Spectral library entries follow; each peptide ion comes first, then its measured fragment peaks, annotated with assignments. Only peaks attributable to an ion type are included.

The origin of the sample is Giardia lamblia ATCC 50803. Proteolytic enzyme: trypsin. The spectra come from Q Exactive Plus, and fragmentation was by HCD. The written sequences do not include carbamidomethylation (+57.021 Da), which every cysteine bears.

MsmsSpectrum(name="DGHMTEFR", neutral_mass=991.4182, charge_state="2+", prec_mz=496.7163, ions=[(74.0607,7,"imm T"),(84.0449,7,"imm E-18"),(88.0398,6,"a1"),(102.0552,8,"imm E"),(104.0533,4,"imm M"),(110.0716,100,"imm H"),(120.0813,7,"imm F"),(145.0607,6,"a2"),(158.0922,5,"y1-17"),(173.0559,6,"b2"),(175.1190,16,"y1"),(195.0887,8,"int. GH"),(269.1049,7,"int. HM"),(282.1202,6,"a3"),(292.1033,17,"b3-18"),(305.1606,4,"y2-17"),(310.1141,44,"b3"),(322.1867,37,"y2"),(401.6891,4,"y6-18^2+"),(410.6921,47,"y6^2+"),(413.1611,4,"a4"),(439.2041,9,"y7^2+"),(441.1544,5,"b4"),(451.2298,6,"y3"),(487.7094,9,"prec-18^2+"),(552.2778,39,"y4"),(665.3073,4,"y5-18"),(683.3173,65,"y5")])
Reliability: 0.99

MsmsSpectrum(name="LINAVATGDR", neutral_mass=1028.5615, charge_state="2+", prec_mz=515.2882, ions=[(72.0814,10,"imm V"),(74.0608,2,"imm T"),(86.0970,100,"imm L/I"),(87.0558,3,"imm N"),(88.0400,3,"imm D"),(143.1180,9,"int. AV-28"),(158.0924,6,"y1-17"),(171.1128,4,"int. AV"),(175.1189,15,"y1"),(186.0870,7,"int. NA"),(199.1804,60,"a2"),(227.1754,17,"b2"),(228.1347,2,"int. IN"),(285.1557,7,"int. NAV"),(299.1724,4,"int. INA"),(341.2184,11,"b3"),(347.1646,2,"y3"),(398.2405,2,"int. INAV"),(412.2560,6,"b4"),(448.2162,7,"y4"),(502.2237,1,"y5-17"),(519.2521,31,"y5"),(618.3206,21,"y6"),(689.3596,11,"y7"),(786.3727,4,"y8-17"),(803.4000,47,"y8"),(916.4828,3,"y9")])
Reliability: 0.99

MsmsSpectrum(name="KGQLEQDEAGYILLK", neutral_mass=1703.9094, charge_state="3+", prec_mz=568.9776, ions=[(129.0661,12,"int. AG"),(129.1024,55,"y1-18"),(130.0865,21,"y1-17"),(136.0758,100,"imm Y"),(147.1128,41,"y1"),(187.1439,17,"y3^2+"),(199.1805,59,"int. IL-28"),(215.1391,22,"int. LE-28"),(217.0820,9,"int. DE-28"),(227.0665,11,"int. DE-18"),(227.1754,32,"int. IL"),(243.1334,12,"int. LE"),(244.0925,13,"int. QD"),(245.0764,20,"int. DE"),(249.1595,14,"int. YI-28"),(260.1968,27,"y2"),(277.1540,11,"int. YI"),(314.1811,12,"b3"),(334.1754,26,"b6-17^2+"),(373.2804,23,"y3"),(405.2158,9,"int. AGYI"),(410.2391,11,"b4-17"),(427.2675,25,"b4"),(447.2614,14,"int. GYIL"),(486.3648,18,"y4"),(538.2968,9,"b5-18"),(556.3103,29,"b5"),(649.4294,12,"y5"),(684.3707,15,"b6"),(706.4510,68,"y6"),(777.4884,46,"y7"),(799.3942,43,"b7"),(928.4358,23,"b8"),(1021.5613,9,"y9")])
Reliability: 0.99

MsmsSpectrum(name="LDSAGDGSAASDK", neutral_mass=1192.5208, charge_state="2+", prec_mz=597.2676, ions=[(84.0812,26,"imm K-17"),(86.0969,100,"imm L/I"),(129.1022,36,"y1-18"),(130.0863,6,"y1-17"),(131.0815,18,"int. SA-28"),(147.1123,9,"y1"),(159.0760,16,"int. SA"),(201.1232,46,"a2"),(229.1177,60,"b2"),(262.1394,6,"y2"),(298.1391,23,"b3-18"),(316.1503,24,"b3"),(349.1691,15,"y3"),(369.1754,8,"b4-18"),(420.2066,7,"y4"),(474.2099,5,"y11-18^2+"),(491.2516,8,"y5"),(578.2795,4,"y6"),(635.2967,42,"y7"),(750.3295,25,"y8"),(807.3457,85,"y9"),(878.3839,20,"y10"),(947.4025,6,"y11-18"),(965.4162,46,"y11"),(1080.4371,16,"y12")])
Reliability: 0.99

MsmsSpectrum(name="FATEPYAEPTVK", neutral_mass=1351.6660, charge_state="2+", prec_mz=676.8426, ions=[(102.0555,15,"imm E"),(120.0811,89,"imm F"),(129.1025,55,"y1-18"),(130.0866,14,"y1-17"),(136.0758,51,"imm Y"),(147.1130,26,"y1"),(155.0815,8,"int. AT-18"),(171.1131,10,"int. PT-28"),(173.0920,12,"int. AT"),(173.1291,13,"int. TV-28"),(191.1180,35,"a2"),(199.1084,7,"int. PT"),(201.1238,17,"int. TV"),(203.1029,16,"int. TE-28"),(207.1124,11,"int. YA-28"),(213.0871,15,"int. TE-18"),(219.1129,49,"b2"),(231.0969,21,"int. TE"),(233.1296,9,"int. PY-28"),(235.1091,9,"int. YA"),(246.1815,9,"y2"),(261.1241,10,"int. PY"),(298.1770,8,"int. PTV"),(302.1511,29,"b3-18"),(320.1606,20,"b3"),(431.1925,18,"b4-18"),(444.2818,50,"y4"),(452.7428,41,"y8^2+"),(461.2046,10,"int. EPYA"),(644.3651,17,"y6"),(807.4227,13,"y7"),(904.4778,100,"y8"),(1033.5189,9,"y9"),(1134.5647,13,"y10")])
Reliability: 0.99